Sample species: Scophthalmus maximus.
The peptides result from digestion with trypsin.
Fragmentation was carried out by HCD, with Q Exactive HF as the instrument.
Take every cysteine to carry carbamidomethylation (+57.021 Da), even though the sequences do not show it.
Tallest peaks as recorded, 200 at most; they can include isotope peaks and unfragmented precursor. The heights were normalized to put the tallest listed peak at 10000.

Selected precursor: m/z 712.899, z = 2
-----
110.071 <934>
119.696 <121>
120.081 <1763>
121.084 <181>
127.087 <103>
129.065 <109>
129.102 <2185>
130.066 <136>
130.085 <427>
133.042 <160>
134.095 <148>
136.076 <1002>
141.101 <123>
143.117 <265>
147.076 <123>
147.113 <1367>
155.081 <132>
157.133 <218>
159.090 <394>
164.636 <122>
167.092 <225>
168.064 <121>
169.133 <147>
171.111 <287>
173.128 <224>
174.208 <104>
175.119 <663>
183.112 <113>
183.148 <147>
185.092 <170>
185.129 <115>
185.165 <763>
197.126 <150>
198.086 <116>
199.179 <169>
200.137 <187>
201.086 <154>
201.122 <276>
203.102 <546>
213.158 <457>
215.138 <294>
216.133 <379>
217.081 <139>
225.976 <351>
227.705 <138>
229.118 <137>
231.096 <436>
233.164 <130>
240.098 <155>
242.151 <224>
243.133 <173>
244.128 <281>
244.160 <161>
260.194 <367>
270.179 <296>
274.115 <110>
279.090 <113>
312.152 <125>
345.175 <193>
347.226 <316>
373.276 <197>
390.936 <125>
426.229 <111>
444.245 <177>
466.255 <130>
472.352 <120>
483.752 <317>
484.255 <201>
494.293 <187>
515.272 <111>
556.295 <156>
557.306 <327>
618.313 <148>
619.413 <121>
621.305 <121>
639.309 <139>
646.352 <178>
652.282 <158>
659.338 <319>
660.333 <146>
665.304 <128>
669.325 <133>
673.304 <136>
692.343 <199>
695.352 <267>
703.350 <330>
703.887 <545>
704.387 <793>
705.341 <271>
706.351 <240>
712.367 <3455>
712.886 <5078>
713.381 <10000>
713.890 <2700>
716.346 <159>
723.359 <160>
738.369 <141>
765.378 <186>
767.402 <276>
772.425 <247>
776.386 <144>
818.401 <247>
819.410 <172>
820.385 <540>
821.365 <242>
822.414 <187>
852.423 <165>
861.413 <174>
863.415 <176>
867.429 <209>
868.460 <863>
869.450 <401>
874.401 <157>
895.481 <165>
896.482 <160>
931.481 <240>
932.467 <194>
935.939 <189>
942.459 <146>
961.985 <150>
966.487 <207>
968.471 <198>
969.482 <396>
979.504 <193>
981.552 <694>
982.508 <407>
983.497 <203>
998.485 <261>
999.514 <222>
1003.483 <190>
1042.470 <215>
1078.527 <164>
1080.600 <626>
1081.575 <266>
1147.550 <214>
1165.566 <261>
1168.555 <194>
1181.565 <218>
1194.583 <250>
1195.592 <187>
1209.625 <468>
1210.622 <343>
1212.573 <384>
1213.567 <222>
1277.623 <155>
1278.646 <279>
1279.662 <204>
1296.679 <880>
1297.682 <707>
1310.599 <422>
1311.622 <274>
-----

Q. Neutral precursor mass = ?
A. (m/z − 1.00728) × 2 = 1423.783 Da.

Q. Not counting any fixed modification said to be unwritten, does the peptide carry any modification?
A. None to report.

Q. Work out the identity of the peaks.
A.
m/z 147.113: y(1)
m/z 260.194: y(2)
m/z 347.226: y(3)
m/z 494.293: y(4)
m/z 767.402: y(6)
m/z 868.460: y(7)
m/z 981.552: y(8)
m/z 1080.600: y(9)
m/z 1209.625: y(10)
m/z 1296.679: y(11)
m/z 216.133: b(2)
m/z 345.175: b(3)
m/z 444.245: b(4)
m/z 818.401: b(7)
m/z 931.481: b(8)
m/z 1165.566: b(10)
m/z 1278.646: b(11)
m/z 129.102: y(1)-H2O
m/z 130.085: y(1)-NH3
m/z 426.229: b(4)-H2O
m/z 703.887: prec-H2O(2+)
m/z 704.387: prec-NH3(2+)
m/z 712.886: prec(2+)
m/z 120.081: immonium F
m/z 133.042: immonium C(cam)
m/z 121.084: immonium F+i
m/z 819.410: b(7)+i
m/z 1210.622: y(10)+i
m/z 1297.682: y(11)+i

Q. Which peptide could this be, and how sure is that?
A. KSEVITCIFSLK (confidence 90%)

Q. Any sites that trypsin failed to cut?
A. Total missed: 1 (after K1).

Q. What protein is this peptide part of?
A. Phenylalanine-4-hydroxylase (SMAX5B_010577, A0A2U9B384), residues 39 to 50 (not unique: other genes encoding it, 2).

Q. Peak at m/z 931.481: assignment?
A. The peak at m/z 931.481 is the ion b(8), which here means the first 8 residues (KSEVITCI), charge 1+.

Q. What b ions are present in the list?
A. b2, b3, b4, b7, b8, b10 and b11.